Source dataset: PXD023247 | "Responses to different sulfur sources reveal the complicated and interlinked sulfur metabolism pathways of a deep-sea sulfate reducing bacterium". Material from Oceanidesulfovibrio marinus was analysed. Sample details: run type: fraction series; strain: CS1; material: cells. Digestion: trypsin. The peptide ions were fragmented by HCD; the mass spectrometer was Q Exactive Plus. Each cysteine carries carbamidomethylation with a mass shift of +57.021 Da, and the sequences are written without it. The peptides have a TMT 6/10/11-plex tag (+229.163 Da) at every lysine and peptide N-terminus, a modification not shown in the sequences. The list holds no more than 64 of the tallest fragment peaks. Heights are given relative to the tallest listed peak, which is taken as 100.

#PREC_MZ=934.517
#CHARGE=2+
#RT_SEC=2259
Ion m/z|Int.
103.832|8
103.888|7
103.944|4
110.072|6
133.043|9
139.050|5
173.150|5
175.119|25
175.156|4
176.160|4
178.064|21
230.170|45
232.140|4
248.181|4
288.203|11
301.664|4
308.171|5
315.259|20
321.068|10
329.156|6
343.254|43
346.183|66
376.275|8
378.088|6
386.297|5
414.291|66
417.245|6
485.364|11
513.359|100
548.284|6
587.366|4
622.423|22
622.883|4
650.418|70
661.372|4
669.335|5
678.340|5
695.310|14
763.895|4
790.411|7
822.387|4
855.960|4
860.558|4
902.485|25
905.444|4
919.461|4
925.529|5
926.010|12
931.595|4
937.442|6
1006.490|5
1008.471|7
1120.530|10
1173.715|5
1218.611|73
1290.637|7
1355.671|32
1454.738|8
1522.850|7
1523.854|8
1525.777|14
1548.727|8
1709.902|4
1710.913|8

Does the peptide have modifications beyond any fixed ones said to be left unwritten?
None.

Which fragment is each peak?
{"175.119": "y1 +R", "232.140": "y2 +G", "346.183": "y3 +N", "695.310": "y6 +AYD", "937.442": "y8 +LE", "1008.471": "y9 +A", "1218.611": "y11 +PL", "1355.671": "y12 +H", "678.340": "y12^2", "1454.738": "y13 +V", "1525.777": "y14 +A", "343.254": "b1 +I", "414.291": "b2 +A", "513.359": "b3 +V", "650.418": "b4 +H", "860.558": "b6 +PL", "931.595": "b7 +A", "1173.715": "b9 +LE", "587.366": "b9^2", "622.883": "b10^2 +A", "1522.850": "b12 +YD", "329.156": "y3-NH3", "669.335": "y12-H2O^2", "315.259": "a1", "386.297": "a2", "485.364": "a3", "622.423": "a4", "926.010": "prec-NH3^2", "308.171": "internal AVH", "110.072": "imm. H", "230.170": "tag ion", "1523.854": "b12 isotope"}

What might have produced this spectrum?
IAVHPLALEAYDNGR
Estimated confidence: very strong, 99%

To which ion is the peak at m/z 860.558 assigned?
That peak, m/z 860.558, is b6: the first 6 residues (IAVHPL), charge 1+.

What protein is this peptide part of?
Phosphoenolpyruvate synthase (DQK91_06945, A0A6P1ZK04), residues 638 to 652.

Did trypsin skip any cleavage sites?
No.

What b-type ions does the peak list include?
b1, b2, b3, b4, b6, b7, b9, b10 and b12.